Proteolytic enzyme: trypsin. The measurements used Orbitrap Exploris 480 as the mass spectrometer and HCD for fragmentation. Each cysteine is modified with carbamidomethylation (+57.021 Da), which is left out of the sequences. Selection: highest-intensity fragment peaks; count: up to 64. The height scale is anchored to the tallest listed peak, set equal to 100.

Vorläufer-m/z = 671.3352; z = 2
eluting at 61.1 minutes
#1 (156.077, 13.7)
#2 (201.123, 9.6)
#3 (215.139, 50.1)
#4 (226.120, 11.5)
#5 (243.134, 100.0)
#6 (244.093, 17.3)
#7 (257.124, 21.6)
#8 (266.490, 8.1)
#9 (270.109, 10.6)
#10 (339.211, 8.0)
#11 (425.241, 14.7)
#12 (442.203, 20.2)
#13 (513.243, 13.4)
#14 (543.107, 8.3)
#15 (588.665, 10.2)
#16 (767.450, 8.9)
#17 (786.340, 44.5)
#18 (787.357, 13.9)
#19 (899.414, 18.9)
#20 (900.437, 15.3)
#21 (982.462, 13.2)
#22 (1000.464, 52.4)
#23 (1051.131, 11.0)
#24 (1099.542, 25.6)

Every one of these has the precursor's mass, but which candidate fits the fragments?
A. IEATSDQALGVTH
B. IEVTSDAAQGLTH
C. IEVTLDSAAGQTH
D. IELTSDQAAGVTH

C, which is IEVTLDSAAGQTH. Per candidate, the matched b and y ions number 4 for A, 6 for B, 9 for C and 4 for D.

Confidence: very strong, 99%
Fragment assignments:
* 243.134 = b2
* 1000.464 = y10
* 215.139 = a2
* 786.340 = y8
* 1099.542 = y11
* 257.124 = y2
* 442.203 = y4
* 899.414 = y9
* 425.241 = b4-H2O
* 156.077 = y1
* 513.243 = y5
* 982.462 = y10-H2O
* 201.123 = internal VT